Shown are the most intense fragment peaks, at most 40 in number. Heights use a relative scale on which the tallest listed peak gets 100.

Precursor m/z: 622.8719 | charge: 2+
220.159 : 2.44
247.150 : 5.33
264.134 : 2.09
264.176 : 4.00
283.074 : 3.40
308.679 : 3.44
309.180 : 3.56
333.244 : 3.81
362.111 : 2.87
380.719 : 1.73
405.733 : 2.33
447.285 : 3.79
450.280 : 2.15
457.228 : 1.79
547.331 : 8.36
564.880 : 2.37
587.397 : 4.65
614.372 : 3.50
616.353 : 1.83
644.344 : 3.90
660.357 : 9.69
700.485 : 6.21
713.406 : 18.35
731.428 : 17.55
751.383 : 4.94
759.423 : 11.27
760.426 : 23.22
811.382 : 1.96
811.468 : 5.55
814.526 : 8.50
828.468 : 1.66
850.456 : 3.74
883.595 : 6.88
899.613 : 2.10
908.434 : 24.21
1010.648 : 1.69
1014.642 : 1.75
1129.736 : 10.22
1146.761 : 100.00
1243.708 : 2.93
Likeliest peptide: TR(+6)PLLINLS(ph)K(+4)
Confidence in the match: 90%
Modifications: a heavy SILAC label on R2, phosphorylation on S9 and a SILAC label on K10
Chemical formula: C46[13C]6H92[2H]4N15O17P
Matched intensity: 14%
Cleavages seen: 4 of 9
Protein's organism: Homo sapiens
Residues whose order the peaks leave open: T1-R2, P3-L5, L8-K10
What each peak is:
220.16  y2-H3PO4
247.15  b2-NH3
264.18  b2
333.24  y3-H3PO4
447.29  y4-H3PO4
587.40  b5
700.49  b6
814.53  b7
883.60  y8-H3PO4

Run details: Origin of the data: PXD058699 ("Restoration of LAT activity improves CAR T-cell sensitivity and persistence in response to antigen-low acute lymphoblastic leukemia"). The sample originates from Homo sapiens. Digest: trypsin. Tandem mass spectra were obtained on Q Exactive HF-X. Note that fragments of known charge are reported as if singly charged.